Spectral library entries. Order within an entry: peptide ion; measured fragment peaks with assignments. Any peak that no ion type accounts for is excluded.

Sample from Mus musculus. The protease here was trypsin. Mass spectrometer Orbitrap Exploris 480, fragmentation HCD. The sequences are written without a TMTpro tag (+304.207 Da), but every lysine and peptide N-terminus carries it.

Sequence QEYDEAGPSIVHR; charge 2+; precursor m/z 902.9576
mz 1493.742 abund 59 "b11" / mz 1394.673 abund 51 "b10" / mz 1376.662 abund 51 "b10-18" / mz 1372.643 abund 248 "y12" / mz 1366.676 abund 23 "a10" / mz 1354.633 abund 70 "y12-18" / mz 1281.586 abund 76 "b9" / mz 1263.576 abund 52 "b9-18" / mz 1253.589 abund 29 "a9" / mz 1243.602 abund 344 "y11" /
mz 1226.579 abund 24 "y11-17" / mz 1097.504 abund 140 "b7" / mz 1080.540 abund 164 "y10" / mz 1063.514 abund 65 "y10-17" / mz 1040.481 abund 176 "b6" / mz 1012.486 abund 31 "a6" / mz 969.445 abund 179 "b5" / mz 965.512 abund 1000 "y9" / mz 948.486 abund 81 "y9-17" / mz 947.501 abund 104 "y9-18" /
mz 941.447 abund 53 "a5" / mz 894.444 abund 117 "parent-17^2" / mz 893.952 abund 72 "parent-18^2" / mz 840.404 abund 328 "b4" / mz 836.470 abund 473 "y8" / mz 819.443 abund 57 "y8-17" / mz 765.433 abund 200 "y7" / mz 748.406 abund 73 "y7-17" / mz 725.375 abund 95 "b3" / mz 708.411 abund 155 "y6" /
mz 697.382 abund 50 "a3" / mz 691.385 abund 54 "y6-17" / mz 562.314 abund 223 "b2" / mz 534.319 abund 58 "a2" / mz 524.328 abund 38 "y4" / mz 433.271 abund 243 "b1" / mz 411.244 abund 93 "y3" / mz 405.276 abund 98 "a1" / mz 394.218 abund 77 "y3-17" / mz 312.176 abund 138 "y2" /
mz 305.213 abund 87 "cleaved tag" / mz 298.174 abund 33 "internal PSI" / mz 295.150 abund 148 "y2-17" / mz 237.134 abund 57 "internal VH" / mz 175.118 abund 561 "y1" / mz 158.092 abund 53 "y1-17" / mz 136.075 abund 20 "immonium Y"
Confidence: 99%